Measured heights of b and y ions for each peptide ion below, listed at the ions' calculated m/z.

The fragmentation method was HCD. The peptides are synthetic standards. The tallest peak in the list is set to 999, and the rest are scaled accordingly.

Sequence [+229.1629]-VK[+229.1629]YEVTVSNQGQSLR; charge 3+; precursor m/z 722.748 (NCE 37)
Mz 175.119 Int 444 y1
Mz 288.203 Int 74 y2
Mz 329.239 Int 240 b1
Mz 343.752 Int 111 b2^2+
Mz 375.235 Int 55 y3
Mz 425.284 Int 148 b3^2+
Mz 489.805 Int 999 b4^2+
Mz 539.339 Int 444 b5^2+
Mz 560.315 Int 166 y5
Mz 589.863 Int 629 b6^2+
Mz 639.397 Int 296 b7^2+
Mz 682.913 Int 148 b8^2+
Mz 688.374 Int 111 y6
Mz 739.935 Int 130 b9^2+
Mz 802.417 Int 166 y7
Mz 803.964 Int 92 b10^2+
Mz 832.475 Int 130 b11^2+
Mz 889.449 Int 537 y8
Mz 919.502 Int 259 y14^2+
Mz 940.020 Int 37 b13^2+
Mz 978.602 Int 111 b4
Mz 988.517 Int 259 y9
Mz 1077.671 Int 92 b5
Mz 1089.565 Int 370 y10
Mz 1188.633 Int 222 y11
Mz 1317.676 Int 92 y12
Mz 1480.739 Int 111 y13

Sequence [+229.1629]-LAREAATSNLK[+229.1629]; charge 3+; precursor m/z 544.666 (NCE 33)
Mz 285.700 Int 200 b3^2+
Mz 350.221 Int 200 b4^2+
Mz 376.276 Int 999 y1
Mz 385.740 Int 200 b5^2+
Mz 421.258 Int 200 b6^2+
Mz 471.782 Int 200 b7^2+
Mz 489.360 Int 500 y2
Mz 515.298 Int 200 b8^2+
Mz 572.320 Int 599 b9^2+
Mz 603.403 Int 400 y3
Mz 628.862 Int 300 b10^2+
Mz 645.372 Int 200 y10^2+
Mz 690.435 Int 500 y4
Mz 791.482 Int 300 y5
Mz 862.520 Int 100 y6
Mz 933.557 Int 100 y7

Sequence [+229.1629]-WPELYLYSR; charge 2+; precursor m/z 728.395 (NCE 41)
Mz 175.119 Int 519 y1
Mz 262.151 Int 120 y2
Mz 416.250 Int 629 b1
Mz 425.214 Int 130 y3
Mz 538.298 Int 90 y4
Mz 642.345 Int 410 b3
Mz 701.362 Int 90 y5
Mz 755.429 Int 430 b4
Mz 814.446 Int 350 y6
Mz 918.492 Int 320 b5
Mz 943.488 Int 100 y7
Mz 1031.576 Int 130 b6
Mz 1040.541 Int 999 y8

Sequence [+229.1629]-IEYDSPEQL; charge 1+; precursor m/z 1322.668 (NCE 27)
Mz 260.160 Int 20 y2
Mz 343.254 Int 120 b1
Mz 472.297 Int 220 b2
Mz 486.256 Int 100 y4
Mz 573.288 Int 40 y5
Mz 635.360 Int 170 b3
Mz 750.387 Int 999 b4
Mz 837.419 Int 679 b5
Mz 851.378 Int 20 y7
Mz 934.472 Int 30 b6
Mz 980.421 Int 50 y8
Mz 1063.515 Int 200 b7
Mz 1191.573 Int 310 b8

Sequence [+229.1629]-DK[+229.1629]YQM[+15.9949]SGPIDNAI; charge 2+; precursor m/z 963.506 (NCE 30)
Mz 203.139 Int 20 y2
Mz 345.197 Int 260 b1
Mz 432.209 Int 20 y4
Mz 614.326 Int 80 b6^2+
Mz 642.346 Int 110 y6
Mz 642.837 Int 310 b7^2+
Mz 691.363 Int 100 b8^2+
Mz 699.367 Int 50 y7
Mz 747.905 Int 509 b9^2+
Mz 786.399 Int 20 y8
Mz 805.418 Int 999 b10^2+
Mz 862.440 Int 659 b11^2+
Mz 865.518 Int 60 b3
Mz 897.958 Int 609 b12^2+
Mz 933.435 Int 10 y9
Mz 993.577 Int 100 b4
Mz 1140.612 Int 50 b5
Mz 1227.644 Int 40 b6
Mz 1284.666 Int 50 b7
Mz 1494.803 Int 30 b9
Mz 1581.814 Int 20 y12

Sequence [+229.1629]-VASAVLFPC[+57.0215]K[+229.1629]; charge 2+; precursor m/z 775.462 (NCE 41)
Mz 329.239 Int 470 b1
Mz 376.276 Int 350 y1
Mz 400.276 Int 310 b2
Mz 487.308 Int 470 b3
Mz 536.306 Int 140 y2
Mz 558.345 Int 789 b4
Mz 633.359 Int 999 y3
Mz 657.413 Int 799 b5
Mz 770.497 Int 440 b6
Mz 780.428 Int 280 y4
Mz 893.512 Int 100 y5
Mz 917.566 Int 100 b7
Mz 992.580 Int 30 y6
Mz 1063.617 Int 20 y7
Mz 1150.649 Int 20 y8
Mz 1221.686 Int 30 y9

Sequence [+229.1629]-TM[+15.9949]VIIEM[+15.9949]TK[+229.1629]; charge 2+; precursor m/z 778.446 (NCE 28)
Mz 331.218 Int 859 b1
Mz 376.276 Int 999 y1
Mz 477.323 Int 549 y2
Mz 478.253 Int 400 b2
Mz 577.322 Int 579 b3
Mz 624.359 Int 440 y3
Mz 690.406 Int 819 b4
Mz 753.401 Int 519 y4
Mz 803.490 Int 589 b5
Mz 866.485 Int 430 y5
Mz 932.532 Int 270 b6
Mz 979.570 Int 260 y6
Mz 1078.638 Int 120 y7
Mz 1180.615 Int 40 b8
Mz 1225.673 Int 70 y8

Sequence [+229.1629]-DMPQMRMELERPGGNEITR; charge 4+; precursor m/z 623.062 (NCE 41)
Mz 175.119 Int 999 y1
Mz 276.167 Int 110 y2
Mz 345.197 Int 659 b1
Mz 389.251 Int 200 y3
Mz 422.220 Int 90 y8^2+
Mz 476.238 Int 659 b2
Mz 494.749 Int 120 b6^2+
Mz 500.270 Int 170 y9^2+
Mz 518.293 Int 60 y4
Mz 549.605 Int 60 b11^3+
Mz 564.791 Int 50 y10^2+
Mz 573.290 Int 40 b3
Mz 621.333 Int 150 y11^2+
Mz 624.790 Int 250 b8^2+
Mz 632.336 Int 50 y5
Mz 657.985 Int 130 b15^3+
Mz 672.003 Int 40 y17^3+
Mz 681.333 Int 130 b9^2+
Mz 685.855 Int 70 y12^2+
Mz 689.358 Int 100 y6
Mz 700.999 Int 200 b16^3+
Mz 701.349 Int 400 b4
Mz 715.684 Int 120 y18^3+
Mz 745.854 Int 120 b10^2+
Mz 746.379 Int 330 y7
Mz 751.375 Int 140 y13^2+
Mz 843.432 Int 519 y8

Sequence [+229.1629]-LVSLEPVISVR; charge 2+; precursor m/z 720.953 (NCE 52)
Mz 175.119 Int 939 y1
Mz 274.187 Int 140 y2
Mz 343.254 Int 999 b1
Mz 361.219 Int 130 y3
Mz 442.323 Int 440 b2
Mz 474.303 Int 60 y4
Mz 529.355 Int 629 b3
Mz 573.372 Int 20 y5
Mz 642.439 Int 260 b4
Mz 670.425 Int 250 y6
Mz 771.481 Int 400 b5
Mz 868.534 Int 50 b6
Mz 912.551 Int 10 y8
Mz 967.603 Int 10 b7
Mz 999.583 Int 20 y9
Mz 1098.652 Int 20 y10

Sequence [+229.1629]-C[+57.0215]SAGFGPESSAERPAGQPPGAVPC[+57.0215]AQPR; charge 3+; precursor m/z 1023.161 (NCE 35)
Mz 175.119 Int 133 y1
Mz 272.172 Int 266 y2
Mz 390.201 Int 533 b1
Mz 471.267 Int 67 y4
Mz 477.233 Int 333 b2
Mz 478.243 Int 67 y9^2+
Mz 548.270 Int 400 b3
Mz 575.295 Int 266 y11^2+
Mz 605.291 Int 466 b4
Mz 728.351 Int 533 y6
Mz 752.360 Int 466 b5
Mz 783.364 Int 266 b13^2+
Mz 809.381 Int 400 b6
Mz 827.419 Int 67 y7
Mz 829.931 Int 200 y16^2+
Mz 955.478 Int 133 y9
Mz 959.949 Int 400 b17^2+
Mz 973.487 Int 67 y19^2+
Mz 1008.476 Int 133 b18^2+
Mz 1017.003 Int 266 y20^2+
Mz 1035.477 Int 200 b8
Mz 1052.531 Int 333 y10
Mz 1121.031 Int 266 b21^2+
Mz 1122.509 Int 266 b9
Mz 1130.050 Int 133 y22^2+
Mz 1149.583 Int 999 y11
Mz 1158.561 Int 266 y23^2+
Mz 1170.566 Int 266 b22^2+
Mz 1260.606 Int 200 y25^2+
Mz 1277.642 Int 67 y12
Mz 1280.578 Int 67 b11
Mz 1296.125 Int 133 y26^2+
Mz 1334.663 Int 133 y13
Mz 1339.641 Int 133 y27^2+
Mz 1409.620 Int 200 b12
Mz 1447.182 Int 133 b27^2+
Mz 1502.753 Int 466 y15

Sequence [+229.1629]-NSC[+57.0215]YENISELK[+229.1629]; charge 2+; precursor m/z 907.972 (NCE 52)
Mz 344.213 Int 999 b1
Mz 376.276 Int 390 y1
Mz 431.245 Int 519 b2
Mz 489.360 Int 130 y2
Mz 591.276 Int 509 b3
Mz 705.434 Int 40 y4
Mz 754.339 Int 150 b4
Mz 883.382 Int 140 b5
Mz 997.425 Int 70 b6

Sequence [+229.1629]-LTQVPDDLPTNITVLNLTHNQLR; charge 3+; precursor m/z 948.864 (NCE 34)
Mz 175.119 Int 70 y1
Mz 288.203 Int 40 y2
Mz 343.254 Int 70 b1
Mz 416.262 Int 40 y3
Mz 444.302 Int 70 b2
Mz 530.305 Int 120 y4
Mz 554.815 Int 50 y9^2+
Mz 572.361 Int 250 b3
Mz 654.873 Int 70 y11^2+
Mz 667.363 Int 190 y5
Mz 671.429 Int 889 b4
Mz 768.411 Int 290 y6
Mz 867.487 Int 120 y15^2+
Mz 881.495 Int 130 y7
Mz 883.509 Int 70 b6
Mz 995.538 Int 500 y8
Mz 998.536 Int 659 b7
Mz 1108.622 Int 420 y9
Mz 1111.620 Int 999 b8
Mz 1207.691 Int 230 y10
Mz 1208.672 Int 110 b9
Mz 1308.738 Int 490 y11
Mz 1309.720 Int 280 b10
Mz 1421.822 Int 50 y12
Mz 1423.763 Int 70 b11
Mz 1536.847 Int 60 b12
Mz 1733.966 Int 60 y15